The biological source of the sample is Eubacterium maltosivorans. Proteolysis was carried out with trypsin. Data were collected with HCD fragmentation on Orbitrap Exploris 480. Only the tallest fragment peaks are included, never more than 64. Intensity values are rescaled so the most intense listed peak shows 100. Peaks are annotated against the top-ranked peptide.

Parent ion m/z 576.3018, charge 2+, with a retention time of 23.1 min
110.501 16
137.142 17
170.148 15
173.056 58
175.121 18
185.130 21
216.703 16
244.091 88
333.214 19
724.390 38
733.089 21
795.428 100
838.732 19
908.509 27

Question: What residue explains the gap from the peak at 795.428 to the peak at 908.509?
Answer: The gap amounts to 113.081; the matching residue is leucine or isoleucine (L/I) at residue mass 113.084.

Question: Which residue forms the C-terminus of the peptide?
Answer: That is lysine (K).

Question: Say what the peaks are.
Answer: 333.214 = y3 +SVK, 724.390 = y6 +EYV, 795.428 = y7 +A, 908.509 = y8 +L, 173.056 = b2 +DG, 244.091 = b3 +A, 185.130 = int AL

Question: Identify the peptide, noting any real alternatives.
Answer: {"DGALAEYVSVK": 0.99}

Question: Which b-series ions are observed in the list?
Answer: b2 and b3.